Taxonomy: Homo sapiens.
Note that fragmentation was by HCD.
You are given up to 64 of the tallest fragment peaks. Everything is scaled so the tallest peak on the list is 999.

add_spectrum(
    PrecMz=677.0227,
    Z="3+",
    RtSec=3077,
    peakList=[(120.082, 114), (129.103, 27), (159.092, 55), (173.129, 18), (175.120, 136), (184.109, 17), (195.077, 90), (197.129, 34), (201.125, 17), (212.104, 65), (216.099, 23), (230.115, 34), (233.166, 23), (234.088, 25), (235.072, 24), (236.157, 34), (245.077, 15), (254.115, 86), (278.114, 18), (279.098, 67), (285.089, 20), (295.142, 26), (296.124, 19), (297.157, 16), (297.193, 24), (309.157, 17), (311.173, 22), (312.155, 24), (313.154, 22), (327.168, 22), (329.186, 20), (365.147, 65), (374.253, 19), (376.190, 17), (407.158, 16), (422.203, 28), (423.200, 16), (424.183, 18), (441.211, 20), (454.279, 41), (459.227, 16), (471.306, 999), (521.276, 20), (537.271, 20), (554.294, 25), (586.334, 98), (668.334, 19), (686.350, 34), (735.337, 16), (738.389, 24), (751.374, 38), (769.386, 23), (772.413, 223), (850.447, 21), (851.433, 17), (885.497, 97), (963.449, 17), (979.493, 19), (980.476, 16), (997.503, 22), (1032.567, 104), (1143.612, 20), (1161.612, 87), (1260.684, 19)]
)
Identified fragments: 175.120 -> y1 | 374.253 -> y3 | 471.306 -> y4 | 236.157 -> y4^2 | 586.334 -> y5 | 772.413 -> y6 | 885.497 -> y7 | 1032.567 -> y8 | 1161.612 -> y9 | 1260.684 -> y10 | 738.389 -> y12^2 | 212.104 -> b2 | 313.154 -> b3 | 441.211 -> b4 | 554.294 -> b5 | 668.334 -> b6 | 769.386 -> b7 | 997.503 -> b9 | 454.279 -> y4-NH3 | 195.077 -> b2-NH3 | 295.142 -> b3-H2O | 296.124 -> b3-NH3 | 423.200 -> b4-H2O | 424.183 -> b4-NH3 | 537.271 -> b5-NH3 | 751.374 -> b7-H2O | 850.447 -> b8-H2O | 851.433 -> b8-NH3 | 979.493 -> b9-H2O | 980.476 -> b9-NH3 | 184.109 -> a2 | 173.129 -> internal TV-CO | 201.125 -> internal TV | 216.099 -> internal NT | 230.115 -> internal TQ | 297.193 -> internal PAK | 309.157 -> internal PTQ-H2O | 311.173 -> internal LNT-H2O | 327.168 -> internal PTQ | 329.186 -> internal LNT | 376.190 -> internal VEF | 120.082 -> F immonium | 159.092 -> W immonium
Peptide matches:
1) NPTQLNTVEFLWDPAKR	very strong
Mods: none; Intensity explained: 82%; Bond coverage: 14 of 16; From protein: Alpha-globin transcription factor CP2 (TFCP2, Q12800); Neutral mass: 2028.046 Da